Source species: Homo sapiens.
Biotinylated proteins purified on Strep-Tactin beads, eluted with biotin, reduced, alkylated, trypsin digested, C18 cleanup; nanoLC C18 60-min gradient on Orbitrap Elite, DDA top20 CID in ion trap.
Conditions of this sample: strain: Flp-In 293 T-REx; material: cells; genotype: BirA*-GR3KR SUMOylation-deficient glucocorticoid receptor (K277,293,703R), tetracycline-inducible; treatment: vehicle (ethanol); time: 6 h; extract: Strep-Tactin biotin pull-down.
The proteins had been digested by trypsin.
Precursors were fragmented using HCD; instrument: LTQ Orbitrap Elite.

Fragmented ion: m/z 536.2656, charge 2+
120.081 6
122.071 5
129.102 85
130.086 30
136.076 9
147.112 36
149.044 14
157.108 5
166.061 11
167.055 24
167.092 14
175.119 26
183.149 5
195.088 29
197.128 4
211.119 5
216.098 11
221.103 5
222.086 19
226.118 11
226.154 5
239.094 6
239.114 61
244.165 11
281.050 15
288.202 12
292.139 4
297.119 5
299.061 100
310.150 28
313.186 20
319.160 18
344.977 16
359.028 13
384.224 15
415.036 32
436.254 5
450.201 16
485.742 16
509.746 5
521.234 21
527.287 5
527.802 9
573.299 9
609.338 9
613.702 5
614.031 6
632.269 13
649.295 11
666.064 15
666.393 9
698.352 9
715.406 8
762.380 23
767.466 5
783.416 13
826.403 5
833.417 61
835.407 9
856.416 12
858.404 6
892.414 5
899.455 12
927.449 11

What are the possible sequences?
THAIQAMGDK 0.99

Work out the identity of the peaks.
{"y1-H2O": 129.102, "y1-NH3": 130.086, "y1": 147.112, "a2": 211.119, "b2-H2O": 221.103, "b2": 239.114, "b3-H2O": 292.139, "b3": 310.150, "internal AIQ": 313.186, "y3": 319.160, "internal AIQA": 384.224, "y4": 450.201, "y9 2+": 485.742, "y5": 521.234, "y6-NH3": 632.269, "y6": 649.295, "y7": 762.380, "y8": 833.417}

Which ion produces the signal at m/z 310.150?
For m/z 310.150, the assignment is b3: the first 3 residues (THA), charge 1+.

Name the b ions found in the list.
b2 and b3.